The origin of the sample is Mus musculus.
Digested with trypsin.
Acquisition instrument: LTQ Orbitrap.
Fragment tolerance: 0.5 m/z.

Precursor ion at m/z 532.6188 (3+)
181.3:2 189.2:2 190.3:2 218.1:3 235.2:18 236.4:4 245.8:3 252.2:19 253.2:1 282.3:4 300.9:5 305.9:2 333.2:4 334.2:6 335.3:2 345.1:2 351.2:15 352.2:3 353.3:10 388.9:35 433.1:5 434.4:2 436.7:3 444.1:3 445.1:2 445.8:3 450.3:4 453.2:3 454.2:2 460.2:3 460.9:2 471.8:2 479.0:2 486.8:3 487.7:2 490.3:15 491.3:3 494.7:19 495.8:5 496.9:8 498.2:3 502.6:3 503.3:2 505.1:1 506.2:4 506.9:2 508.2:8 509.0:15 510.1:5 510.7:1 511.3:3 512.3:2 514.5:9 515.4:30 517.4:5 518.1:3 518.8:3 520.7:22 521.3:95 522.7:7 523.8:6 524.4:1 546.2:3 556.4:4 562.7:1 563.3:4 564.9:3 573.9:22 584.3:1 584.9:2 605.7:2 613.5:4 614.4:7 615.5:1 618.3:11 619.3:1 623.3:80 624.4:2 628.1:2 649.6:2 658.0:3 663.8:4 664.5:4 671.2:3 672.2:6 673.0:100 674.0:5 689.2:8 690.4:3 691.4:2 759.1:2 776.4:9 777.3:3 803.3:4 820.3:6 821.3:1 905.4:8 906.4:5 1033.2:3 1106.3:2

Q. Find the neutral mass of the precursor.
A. Result 1594.835 Da; calc: (m/z − 1.00728) × 3.

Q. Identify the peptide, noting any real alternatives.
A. NHVVLQESAQHATR(+6), firm, 99%

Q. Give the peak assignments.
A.
181.3	y1
353.3	y3
490.3	y4
618.3	y5
689.2	y6
776.4	y7
388.9	y7^2
905.4	y8
453.2	y8^2
517.4	y9^2
573.9	y10^2
623.3	y11^2
673.0	y12^2
494.7	y13^3
252.2	b2
351.2	b3
450.3	b4
563.3	b5
820.3	b7
658.0	b12^2
235.2	b2-NH3
333.2	b3-H2O
334.2	b3-NH3
352.2	b3 M+1
491.3	y4 M+1
619.3	y5 M+1
690.4	y6 M+1
777.3	y7 M+1
821.3	b7 M+1
906.4	y8 M+1